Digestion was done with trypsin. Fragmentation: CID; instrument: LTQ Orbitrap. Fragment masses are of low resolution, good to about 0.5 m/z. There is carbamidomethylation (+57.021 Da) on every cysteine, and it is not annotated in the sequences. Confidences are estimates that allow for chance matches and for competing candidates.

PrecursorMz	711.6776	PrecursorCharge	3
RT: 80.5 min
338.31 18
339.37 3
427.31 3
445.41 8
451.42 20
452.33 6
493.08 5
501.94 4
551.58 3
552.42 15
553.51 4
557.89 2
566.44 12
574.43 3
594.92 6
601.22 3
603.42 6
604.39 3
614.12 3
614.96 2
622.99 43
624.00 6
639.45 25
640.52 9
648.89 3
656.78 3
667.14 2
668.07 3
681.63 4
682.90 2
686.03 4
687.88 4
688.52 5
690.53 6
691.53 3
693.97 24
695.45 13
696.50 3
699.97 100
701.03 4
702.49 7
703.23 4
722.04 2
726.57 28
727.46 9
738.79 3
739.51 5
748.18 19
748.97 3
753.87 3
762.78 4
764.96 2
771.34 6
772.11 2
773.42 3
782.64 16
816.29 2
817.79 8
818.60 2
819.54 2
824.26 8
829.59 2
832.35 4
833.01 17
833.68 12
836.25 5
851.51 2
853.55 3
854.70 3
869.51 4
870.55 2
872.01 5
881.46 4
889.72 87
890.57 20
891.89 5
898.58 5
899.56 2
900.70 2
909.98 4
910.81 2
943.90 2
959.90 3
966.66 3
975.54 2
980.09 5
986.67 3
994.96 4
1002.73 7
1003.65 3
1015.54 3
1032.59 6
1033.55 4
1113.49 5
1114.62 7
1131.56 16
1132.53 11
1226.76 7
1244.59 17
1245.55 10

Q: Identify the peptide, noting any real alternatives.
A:
1. ESVFENYYVIYSSTLYR (confident)

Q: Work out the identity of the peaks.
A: y2 at 338.31, y3 at 451.42, y4 at 552.42, y5 at 639.45, y6 at 726.57, b7 at 869.51, b8 at 1032.59, b9 at 1131.56, b9^2 at 566.44, b10 at 1244.59, b10^2 at 622.99, b12^2 at 748.18, b11-H2O^2 at 695.45, b13-H2O^2 at 782.64, b14-H2O^2 at 833.01, b15-H2O^2 or y7 at 889.72, y3 M+1 at 452.33, y4 M+1 at 553.51, y5 M+1 at 640.52, y6 M+1 at 727.46, b7 M+1 at 870.55, b8 M+1 at 1033.55, b9 M+1 at 1132.53, b10 M+1 at 1245.55

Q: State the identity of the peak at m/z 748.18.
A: For m/z 748.18, the assignment is b12^2: the first 12 residues (ESVFENYYVIYS), charge 2+.

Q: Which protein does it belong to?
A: Fibroblast growth factor 12 (Fgf12, P61329), residues 149 to 165.